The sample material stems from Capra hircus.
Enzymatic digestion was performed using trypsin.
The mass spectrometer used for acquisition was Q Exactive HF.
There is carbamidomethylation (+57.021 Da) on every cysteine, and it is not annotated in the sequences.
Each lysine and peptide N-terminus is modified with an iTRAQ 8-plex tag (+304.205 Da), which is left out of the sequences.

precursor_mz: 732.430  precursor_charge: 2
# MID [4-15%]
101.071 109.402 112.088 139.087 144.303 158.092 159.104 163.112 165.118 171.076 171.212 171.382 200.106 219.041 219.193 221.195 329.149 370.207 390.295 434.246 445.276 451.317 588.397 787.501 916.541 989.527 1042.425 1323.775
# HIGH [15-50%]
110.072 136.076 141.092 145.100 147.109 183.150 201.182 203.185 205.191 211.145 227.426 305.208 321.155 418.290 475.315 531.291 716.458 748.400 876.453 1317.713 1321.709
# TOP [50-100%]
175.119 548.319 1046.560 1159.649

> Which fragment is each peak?
548.319 (y4), 1046.560 (y9), 175.119 (y1), 418.290 (b1), 531.291 (y4-NH3), 475.315 (b2), 136.076 (imm Y), 211.145 (internal-PL), 321.155 (y2-NH3), 183.150 (internal-PL-CO), 748.400 (y6), 876.453 (y7), 716.458 (b4), 588.397 (b3), 787.501 (b5), 370.207 (internal-GIQA), 158.092 (y1-NH3), 989.527 (y8), 390.295 (a1), 916.541 (b6), 434.246 (y3-NH3), 101.071 (imm Q), 112.088 (imm R-NH3)

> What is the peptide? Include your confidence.
LGIQAEPLYR
Est. probability: 99%

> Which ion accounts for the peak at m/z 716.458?
It is b4 at m/z 716.458: the first 4 residues (LGIQ), charge 1+.

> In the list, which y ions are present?
y1, y4, y6, y7, y8 and y9.